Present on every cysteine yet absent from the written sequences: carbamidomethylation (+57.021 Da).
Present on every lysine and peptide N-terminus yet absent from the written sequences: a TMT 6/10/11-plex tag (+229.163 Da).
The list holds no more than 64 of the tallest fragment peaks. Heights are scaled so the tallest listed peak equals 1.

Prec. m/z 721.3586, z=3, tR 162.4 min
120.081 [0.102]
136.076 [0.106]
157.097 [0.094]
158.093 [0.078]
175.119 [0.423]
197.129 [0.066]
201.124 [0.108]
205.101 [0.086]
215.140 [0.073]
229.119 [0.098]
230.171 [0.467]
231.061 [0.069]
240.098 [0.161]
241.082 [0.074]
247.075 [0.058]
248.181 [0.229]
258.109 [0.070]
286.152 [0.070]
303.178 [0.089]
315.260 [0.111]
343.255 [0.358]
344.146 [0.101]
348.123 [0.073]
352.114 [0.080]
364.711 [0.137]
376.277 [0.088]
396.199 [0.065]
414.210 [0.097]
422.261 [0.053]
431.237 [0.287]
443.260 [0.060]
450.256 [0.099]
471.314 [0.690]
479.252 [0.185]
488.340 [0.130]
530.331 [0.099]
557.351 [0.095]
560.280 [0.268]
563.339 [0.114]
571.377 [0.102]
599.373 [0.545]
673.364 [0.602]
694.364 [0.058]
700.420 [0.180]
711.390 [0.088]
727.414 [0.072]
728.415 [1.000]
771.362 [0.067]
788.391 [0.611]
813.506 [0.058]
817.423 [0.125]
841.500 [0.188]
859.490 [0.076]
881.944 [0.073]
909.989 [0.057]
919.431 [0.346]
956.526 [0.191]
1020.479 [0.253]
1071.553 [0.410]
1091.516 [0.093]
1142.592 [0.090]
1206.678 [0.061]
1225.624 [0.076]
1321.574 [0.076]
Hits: {"LQQELDDATMDLEQQR": "almost certain"}
Mods: only the fixed ones | Formula: C86[13C]4H149N24[15N]O34S | Monoisotopic mass: 2161.0524 Da | Error: +0.7 ppm | Bonds covered: 15 of 15 | From protein: Myosin-14 (MYH14, Q7Z406) | Residues: 1442-1457 | Protein's organism: Homo sapiens | Observed mass: 2161.054 Da | Order taken from the database: none
Fragment matches: 158.093 [y1-17] | 175.119 [y1] | 201.124 [LD-28 internal] | 229.119 [LD internal] | 230.171 [whole tag] | 231.061 [DD internal] | 240.098 [QE-18 internal] | 247.075 [MD internal] | 258.109 [QE internal] | 286.152 [y2-17] | 303.178 [y2] | 315.260 [a1] | 343.255 [b1] | 344.146 [LDD internal] | 348.123 [TMD internal] | 414.210 [y3-17] | 431.237 [y3] | 471.314 [b2] | 560.280 [y4] | 571.377 [a3] | 599.373 [b3] | 673.364 [y5] | 700.420 [a4] | 711.390 [b4-17] | 728.415 [b4] | 771.362 [y6-17] | 788.391 [y6] | 813.506 [a5] | 841.500 [b5] | 919.431 [y7] | 956.526 [b6] | 1020.479 [y8] | 1071.553 [b7] | 1091.516 [y9] | 1142.592 [b8] | 1225.624 [b9-18] | 1321.574 [y11]

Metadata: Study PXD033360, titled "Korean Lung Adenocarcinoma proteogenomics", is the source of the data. Species of origin: Homo sapiens. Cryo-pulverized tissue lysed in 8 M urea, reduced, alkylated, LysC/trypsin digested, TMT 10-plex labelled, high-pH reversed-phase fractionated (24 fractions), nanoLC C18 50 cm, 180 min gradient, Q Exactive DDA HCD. Proteins were subjected to digestion with trypsin. Spectra were recorded on Q Exactive using HCD fragmentation.